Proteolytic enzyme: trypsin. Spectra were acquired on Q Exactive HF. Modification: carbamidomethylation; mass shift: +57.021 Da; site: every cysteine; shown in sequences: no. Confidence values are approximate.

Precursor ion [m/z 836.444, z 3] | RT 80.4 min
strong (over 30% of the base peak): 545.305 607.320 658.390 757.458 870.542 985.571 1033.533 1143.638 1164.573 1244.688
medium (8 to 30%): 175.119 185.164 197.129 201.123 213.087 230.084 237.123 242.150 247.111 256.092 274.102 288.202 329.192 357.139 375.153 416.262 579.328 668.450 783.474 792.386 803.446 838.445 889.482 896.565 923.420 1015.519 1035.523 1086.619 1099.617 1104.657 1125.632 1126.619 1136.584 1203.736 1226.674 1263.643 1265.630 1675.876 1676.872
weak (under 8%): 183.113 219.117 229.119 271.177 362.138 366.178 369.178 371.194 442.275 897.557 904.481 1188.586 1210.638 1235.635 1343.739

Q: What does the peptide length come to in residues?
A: Number of residues: 22.

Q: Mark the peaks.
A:
mz,ion
175.12,y1
288.20,y2
416.26,y3
545.31,y4
658.39,y5
757.46,y6
870.54,y7
985.57,y8
1086.62,y9
1143.64,y10
1244.69,y11
242.15,b2
607.32,b5
803.45,b7
1033.53,b9
1164.57,b10
1263.64,b11
271.18,y2-NH3
1125.63,y10-H2O
1126.62,y10-NH3
1226.67,y11-H2O
1015.52,b9-H2O
579.33,a5
1136.58,a10
183.11,internal-VT-H2O
197.13,internal-PV
201.12,internal-VT
229.12,internal-VE
256.09,internal-GTD-H2O
274.10,internal-GTD
362.14,internal-TEM
366.18,internal-VEH
371.19,internal-LEQ
375.15,internal-TGTD

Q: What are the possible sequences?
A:
- LQVEHPVTEMVTGTDLVLEQIR (near certain)
Probably co-isolated: VM(ox)VGESLVGDGNEVAHIDLIIGPR (3+, m/z 836.10): b2 247.11, y3 329.19, y4 442.28, y6 668.45, y7 783.47, y10 1104.66, y16 1675.88